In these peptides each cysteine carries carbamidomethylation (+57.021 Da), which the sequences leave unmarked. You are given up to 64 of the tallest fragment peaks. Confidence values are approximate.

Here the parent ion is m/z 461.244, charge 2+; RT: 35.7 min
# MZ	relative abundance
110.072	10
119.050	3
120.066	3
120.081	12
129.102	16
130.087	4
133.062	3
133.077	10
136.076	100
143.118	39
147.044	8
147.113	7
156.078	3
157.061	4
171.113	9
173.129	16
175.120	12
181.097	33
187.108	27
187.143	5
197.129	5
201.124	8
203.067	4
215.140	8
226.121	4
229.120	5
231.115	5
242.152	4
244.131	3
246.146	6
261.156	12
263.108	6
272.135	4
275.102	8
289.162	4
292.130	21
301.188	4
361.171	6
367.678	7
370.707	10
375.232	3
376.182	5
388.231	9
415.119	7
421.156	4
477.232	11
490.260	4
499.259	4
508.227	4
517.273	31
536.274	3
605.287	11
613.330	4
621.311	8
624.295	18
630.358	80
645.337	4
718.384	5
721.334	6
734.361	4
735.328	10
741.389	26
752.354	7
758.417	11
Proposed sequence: YQIEVNR (confidence 99%)
Mods: none | Formula: C40H64N12O13 | Share of listed intensity explained: 46% | Backbone bonds with an ion: 6 of 6 | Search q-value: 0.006 | Organism: Danio rerio | Order not fixed by the main ion series: none
Marked peaks: [(136.076, "imm(Y)"), (175.120, "y1"), (201.124, "int. EV-CO"), (229.120, "int. EV"), (242.152, "int. QI"), (272.135, "y2-NH3"), (275.102, "b2-NH3"), (289.162, "y2"), (292.130, "b2"), (370.707, "y6-H2O^2+"), (388.231, "y3"), (499.259, "y4-H2O"), (517.273, "y4"), (613.330, "y5-NH3"), (630.358, "y5"), (741.389, "y6-NH3"), (758.417, "y6")]

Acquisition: Sample organism: Danio rerio. Tissue lysis in NP-40 buffer, reduction/alkylation, protein aggregation capture on magnetic beads, trypsin/LysC digestion, C18 desalting; nanoLC 50 cm C18, 195 min gradient, Orbitrap Exploris 480 DDA Top15 HCD. The digesting enzyme was trypsin. The instrument in this experiment was Orbitrap Exploris 480; ions were fragmented by HCD.